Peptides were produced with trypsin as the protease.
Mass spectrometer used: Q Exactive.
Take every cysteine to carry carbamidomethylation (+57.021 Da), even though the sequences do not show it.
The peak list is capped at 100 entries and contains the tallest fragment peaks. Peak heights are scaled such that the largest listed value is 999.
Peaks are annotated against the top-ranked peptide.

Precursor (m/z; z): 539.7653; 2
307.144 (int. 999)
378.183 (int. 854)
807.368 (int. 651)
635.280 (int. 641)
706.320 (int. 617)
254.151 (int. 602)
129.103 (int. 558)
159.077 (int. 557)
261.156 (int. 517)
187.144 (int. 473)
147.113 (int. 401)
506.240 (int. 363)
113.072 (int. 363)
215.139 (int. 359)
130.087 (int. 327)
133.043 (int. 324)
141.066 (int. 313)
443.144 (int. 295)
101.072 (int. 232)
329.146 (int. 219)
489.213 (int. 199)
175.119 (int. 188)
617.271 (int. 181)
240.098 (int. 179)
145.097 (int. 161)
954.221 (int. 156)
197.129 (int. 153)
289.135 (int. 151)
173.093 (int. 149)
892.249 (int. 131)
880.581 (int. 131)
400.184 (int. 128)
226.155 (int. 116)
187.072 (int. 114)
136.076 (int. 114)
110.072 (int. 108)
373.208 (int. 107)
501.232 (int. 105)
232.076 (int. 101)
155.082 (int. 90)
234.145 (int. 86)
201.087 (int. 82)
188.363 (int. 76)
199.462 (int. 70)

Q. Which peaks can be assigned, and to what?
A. {"307.14": "y2", "378.18": "y3", "807.37": "y7", "635.28": "y5", "706.32": "y6", "254.15": "b3-H2O", "129.10": "y1-H2O", "159.08": "b2", "187.14": "internal TL-CO", "147.11": "y1", "506.24": "y4", "215.14": "internal TL", "130.09": "y1-NH3", "133.04": "Imm-C(cam)", "141.07": "b2-H2O", "101.07": "Imm-Q", "329.15": "internal AEQ", "489.21": "y4-NH3", "617.27": "y5-H2O", "145.10": "internal TA-CO", "197.13": "internal TL-H2O", "289.14": "y2-H2O", "173.09": "internal TA", "400.18": "internal AEQA", "373.21": "b4", "232.08": "internal AC", "155.08": "internal TA-H2O", "201.09": "internal AE"}

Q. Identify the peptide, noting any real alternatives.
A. GTLTAEQACK
How sure: almost certain

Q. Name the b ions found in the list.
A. b2 and b4.

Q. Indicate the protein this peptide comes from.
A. Uncharacterized protein (HMPREF9195_01512, A0AA87NTU1, Treponema medium), residues 396 to 405.

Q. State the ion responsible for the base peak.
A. Ion: y2. m/z: 307.144. Corresponds to the last 2 residues (CK), charge 1+.

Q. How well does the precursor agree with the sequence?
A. Calculated m/z 539.7635 implies an error of +3.3 ppm.